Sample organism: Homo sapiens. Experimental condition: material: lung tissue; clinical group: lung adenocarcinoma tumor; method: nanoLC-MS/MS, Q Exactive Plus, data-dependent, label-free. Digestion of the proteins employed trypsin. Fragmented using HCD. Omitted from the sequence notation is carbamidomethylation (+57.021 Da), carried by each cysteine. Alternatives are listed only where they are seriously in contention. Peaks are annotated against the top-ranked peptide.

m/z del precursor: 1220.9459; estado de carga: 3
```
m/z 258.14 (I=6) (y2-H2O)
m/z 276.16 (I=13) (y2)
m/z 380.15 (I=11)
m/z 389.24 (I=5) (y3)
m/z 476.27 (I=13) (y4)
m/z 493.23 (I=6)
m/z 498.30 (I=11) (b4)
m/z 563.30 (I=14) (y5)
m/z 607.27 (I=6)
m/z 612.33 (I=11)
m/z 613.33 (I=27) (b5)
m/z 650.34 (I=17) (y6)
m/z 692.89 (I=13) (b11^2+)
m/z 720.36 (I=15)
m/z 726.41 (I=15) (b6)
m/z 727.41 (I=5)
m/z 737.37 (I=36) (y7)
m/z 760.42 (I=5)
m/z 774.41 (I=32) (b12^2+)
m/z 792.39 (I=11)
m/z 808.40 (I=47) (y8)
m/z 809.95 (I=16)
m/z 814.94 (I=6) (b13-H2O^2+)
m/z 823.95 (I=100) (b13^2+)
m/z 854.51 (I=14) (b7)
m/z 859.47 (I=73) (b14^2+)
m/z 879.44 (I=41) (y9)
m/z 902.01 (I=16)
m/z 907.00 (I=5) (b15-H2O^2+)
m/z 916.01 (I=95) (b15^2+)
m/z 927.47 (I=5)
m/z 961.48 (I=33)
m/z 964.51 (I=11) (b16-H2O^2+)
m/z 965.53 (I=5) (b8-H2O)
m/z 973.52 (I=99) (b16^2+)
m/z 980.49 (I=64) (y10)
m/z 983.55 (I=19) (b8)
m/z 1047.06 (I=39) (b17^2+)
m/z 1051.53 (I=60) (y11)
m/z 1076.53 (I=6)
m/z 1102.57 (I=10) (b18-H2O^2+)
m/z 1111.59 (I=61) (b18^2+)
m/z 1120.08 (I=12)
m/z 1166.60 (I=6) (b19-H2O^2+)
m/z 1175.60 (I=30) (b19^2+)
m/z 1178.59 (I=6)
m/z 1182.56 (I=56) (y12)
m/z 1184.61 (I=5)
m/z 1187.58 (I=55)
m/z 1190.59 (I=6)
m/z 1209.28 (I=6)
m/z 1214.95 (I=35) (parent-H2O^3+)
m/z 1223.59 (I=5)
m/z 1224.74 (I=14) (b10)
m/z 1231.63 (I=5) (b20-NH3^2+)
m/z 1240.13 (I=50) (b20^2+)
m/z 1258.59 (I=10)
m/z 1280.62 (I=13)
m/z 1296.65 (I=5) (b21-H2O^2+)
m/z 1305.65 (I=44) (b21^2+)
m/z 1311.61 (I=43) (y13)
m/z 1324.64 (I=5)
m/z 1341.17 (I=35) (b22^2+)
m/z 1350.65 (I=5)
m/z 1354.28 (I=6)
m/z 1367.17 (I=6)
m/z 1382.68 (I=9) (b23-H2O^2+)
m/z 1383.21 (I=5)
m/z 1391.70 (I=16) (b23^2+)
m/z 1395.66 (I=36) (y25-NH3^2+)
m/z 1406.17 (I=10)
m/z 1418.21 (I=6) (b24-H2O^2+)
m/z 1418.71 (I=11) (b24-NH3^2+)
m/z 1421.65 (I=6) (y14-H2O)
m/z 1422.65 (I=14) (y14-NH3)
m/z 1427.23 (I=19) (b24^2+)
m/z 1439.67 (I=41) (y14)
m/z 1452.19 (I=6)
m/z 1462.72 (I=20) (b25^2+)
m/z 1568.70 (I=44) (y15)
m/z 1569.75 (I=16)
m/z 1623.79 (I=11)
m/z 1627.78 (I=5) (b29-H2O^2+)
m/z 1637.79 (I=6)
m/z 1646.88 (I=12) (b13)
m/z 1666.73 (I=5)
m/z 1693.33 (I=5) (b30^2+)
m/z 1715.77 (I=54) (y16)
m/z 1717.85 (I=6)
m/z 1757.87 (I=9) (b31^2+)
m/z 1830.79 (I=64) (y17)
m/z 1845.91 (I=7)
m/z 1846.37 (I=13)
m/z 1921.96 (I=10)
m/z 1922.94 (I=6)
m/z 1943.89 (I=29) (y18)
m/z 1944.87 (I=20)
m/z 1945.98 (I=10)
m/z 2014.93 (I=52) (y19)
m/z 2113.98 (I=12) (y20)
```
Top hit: EIVRDIKEKLCYVALDFEQEMATAASSSSLEK (high, 98%)
Modifications: only the fixed ones
Intensity explained: 81%
Order taken from the database: E1-R4, K9-L10